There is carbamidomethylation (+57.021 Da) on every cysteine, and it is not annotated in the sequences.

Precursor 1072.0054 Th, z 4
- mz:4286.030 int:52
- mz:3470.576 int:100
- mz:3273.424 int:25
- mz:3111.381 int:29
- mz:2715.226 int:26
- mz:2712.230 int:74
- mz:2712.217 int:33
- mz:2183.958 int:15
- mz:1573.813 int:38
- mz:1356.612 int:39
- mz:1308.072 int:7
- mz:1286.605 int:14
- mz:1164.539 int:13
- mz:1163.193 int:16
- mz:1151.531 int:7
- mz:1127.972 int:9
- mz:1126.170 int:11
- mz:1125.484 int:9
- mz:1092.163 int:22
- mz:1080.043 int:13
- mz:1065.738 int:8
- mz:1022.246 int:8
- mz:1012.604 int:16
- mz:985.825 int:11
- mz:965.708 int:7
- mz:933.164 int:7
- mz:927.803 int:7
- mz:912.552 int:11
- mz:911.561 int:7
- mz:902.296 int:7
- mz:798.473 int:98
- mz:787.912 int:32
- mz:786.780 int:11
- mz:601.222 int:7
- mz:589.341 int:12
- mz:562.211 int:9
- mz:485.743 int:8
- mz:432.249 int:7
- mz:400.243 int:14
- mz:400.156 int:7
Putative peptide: SAIRDNDPVIFMESEQMYGDKGEVPDGEYTIPLGVADVK - 60%
Peak identities:
- 432.249: y4
- 562.211: PDGEY internal
- 798.473: y8
- 911.561: y9
- 1012.604: y10
- 1080.043: y21²⁺
- 1125.484: b30³⁺
- 1163.193: b31³⁺
- 1286.605: y35³⁺
- 1356.612: b24²⁺
- 1573.813: y15
- 2183.958: b19
- 2712.230: b24
- 3273.424: b29
- 3470.576: b31-NH3

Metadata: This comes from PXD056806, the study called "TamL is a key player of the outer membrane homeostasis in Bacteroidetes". Species: Flavobacterium johnsoniae. The sample: medium: CYE medium. Proteolysis was carried out with trypsin. Spectrometer: timsTOF Pro.